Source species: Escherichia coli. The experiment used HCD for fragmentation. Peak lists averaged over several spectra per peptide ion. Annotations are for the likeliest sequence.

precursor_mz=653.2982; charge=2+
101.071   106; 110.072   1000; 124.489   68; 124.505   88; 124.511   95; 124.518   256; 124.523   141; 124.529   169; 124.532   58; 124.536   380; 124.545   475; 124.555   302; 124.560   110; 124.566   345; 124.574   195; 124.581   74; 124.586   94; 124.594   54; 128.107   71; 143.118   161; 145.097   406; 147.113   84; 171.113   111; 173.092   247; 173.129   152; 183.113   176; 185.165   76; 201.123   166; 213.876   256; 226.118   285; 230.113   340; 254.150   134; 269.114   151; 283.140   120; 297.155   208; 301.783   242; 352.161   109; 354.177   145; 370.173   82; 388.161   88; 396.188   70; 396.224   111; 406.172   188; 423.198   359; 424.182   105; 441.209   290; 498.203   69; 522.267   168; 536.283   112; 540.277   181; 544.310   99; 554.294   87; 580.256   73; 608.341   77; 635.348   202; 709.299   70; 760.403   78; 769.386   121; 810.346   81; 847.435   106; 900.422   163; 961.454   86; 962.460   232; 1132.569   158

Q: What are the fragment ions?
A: 110.072 [immonium H], 406.172 [y3], 183.113 [b2-18], 201.123 [b2], 900.422 [b9], 173.129 [a2], 269.114 [y2], 254.150 [b3-18], 769.386 [b8], 388.161 [y3-18], 810.346 [y7], 709.299 [y6]

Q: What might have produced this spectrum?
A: VTASHTTAMHSY
How sure: 99%

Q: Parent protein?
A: Cytosine deaminase (codA, P25524), residues 243 to 254.

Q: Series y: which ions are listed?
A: y2, y3, y6 and y7.

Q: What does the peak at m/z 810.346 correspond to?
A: For m/z 810.346, the assignment is y7: the last 7 residues (TTAMHSY), charge 1+.